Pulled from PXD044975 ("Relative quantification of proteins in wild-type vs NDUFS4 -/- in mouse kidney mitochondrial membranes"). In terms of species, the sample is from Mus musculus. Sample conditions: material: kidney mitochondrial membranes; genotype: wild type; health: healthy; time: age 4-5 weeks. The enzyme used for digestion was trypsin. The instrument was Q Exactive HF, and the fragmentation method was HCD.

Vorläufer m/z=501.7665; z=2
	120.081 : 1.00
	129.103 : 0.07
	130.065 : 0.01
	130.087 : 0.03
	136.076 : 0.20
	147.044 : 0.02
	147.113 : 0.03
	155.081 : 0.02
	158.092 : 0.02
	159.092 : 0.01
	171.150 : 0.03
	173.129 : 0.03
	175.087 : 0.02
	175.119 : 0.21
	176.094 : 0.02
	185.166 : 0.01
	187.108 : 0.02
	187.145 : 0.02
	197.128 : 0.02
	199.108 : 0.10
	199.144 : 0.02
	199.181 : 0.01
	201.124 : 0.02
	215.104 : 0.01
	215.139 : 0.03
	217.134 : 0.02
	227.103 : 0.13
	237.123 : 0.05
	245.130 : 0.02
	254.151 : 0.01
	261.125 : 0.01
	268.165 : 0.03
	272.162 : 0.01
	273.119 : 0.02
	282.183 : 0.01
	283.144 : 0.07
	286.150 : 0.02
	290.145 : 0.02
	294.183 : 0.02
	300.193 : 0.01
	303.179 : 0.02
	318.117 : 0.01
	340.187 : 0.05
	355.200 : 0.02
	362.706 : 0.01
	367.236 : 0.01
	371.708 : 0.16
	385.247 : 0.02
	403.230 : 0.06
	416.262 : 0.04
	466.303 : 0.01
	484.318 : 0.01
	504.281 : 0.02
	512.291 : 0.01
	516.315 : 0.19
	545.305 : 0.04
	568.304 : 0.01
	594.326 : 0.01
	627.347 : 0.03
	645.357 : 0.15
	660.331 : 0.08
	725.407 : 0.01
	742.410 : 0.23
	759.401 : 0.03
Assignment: (ac)-AFPELLDR, secure
Mods: acetylation on the N-terminus; Backbone bonds with an ion: 6 of 7; Organism: Mus musculus; Observed mass: 1001.518 Da; Order taken from the database: A1-F2
Fragment annotation: F immonium 120.081 | y1-NH3+ 158.092 | y1+ 175.119 | internal PE-CO 199.108 | internal FP-CO 217.134 | internal PE 227.103 | internal FP 245.130 | b2+ 261.125 | y2-NH3+ 273.119 | y2+ 290.145 | internal PEL 340.187 | y6-H2O++ 362.706 | y6++ 371.708 | y3+ 403.230 | y4+ 516.315 | y5-H2O+ 627.347 | y5+ 645.357 | y6+ 742.410